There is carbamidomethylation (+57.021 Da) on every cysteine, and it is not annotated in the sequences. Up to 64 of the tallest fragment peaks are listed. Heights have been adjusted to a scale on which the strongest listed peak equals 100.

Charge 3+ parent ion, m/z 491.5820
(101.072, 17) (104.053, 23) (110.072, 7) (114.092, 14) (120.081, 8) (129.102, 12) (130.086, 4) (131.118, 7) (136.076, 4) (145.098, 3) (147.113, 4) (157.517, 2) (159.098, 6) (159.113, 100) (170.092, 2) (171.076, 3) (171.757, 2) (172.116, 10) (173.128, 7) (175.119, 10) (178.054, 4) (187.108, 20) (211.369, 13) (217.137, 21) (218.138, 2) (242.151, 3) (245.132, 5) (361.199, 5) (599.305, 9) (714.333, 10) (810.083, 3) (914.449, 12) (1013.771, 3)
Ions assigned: y1 = 175.119, y2 = 361.199, y4 = 599.305, y5 = 714.333, y7 = 914.449, b2 = 187.108, a2 = 159.113, int. ML-CO = 217.137, int. LQ = 242.151, int. ML = 245.132, imm(Q) = 101.072, imm(M) = 104.053, imm(H) = 110.072
Best candidate: SVMLQSIDTHWR
Match probability: 99%
Elemental formula: C64H101N19O19S; Mass error: -0.0 ppm; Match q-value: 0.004; Observed mass: 1471.724 Da; Order not fixed by the main ion series: S1-V2, M3-Q5, S6-I7, T9-H10

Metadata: Organism(s): Cupriavidus necator H16. Sample conditions: strain: Re2058/pCB113 (derived from H16); material: promoter pull-down eluate from crude protein extract; medium: mineral salts medium with canola oil and urea; treatment: promoter DNA pull-down. Digested with trypsin. What were the spectra measured on? Q Exactive HF. Charge deconvolution was applied to those fragments whose charge was readable.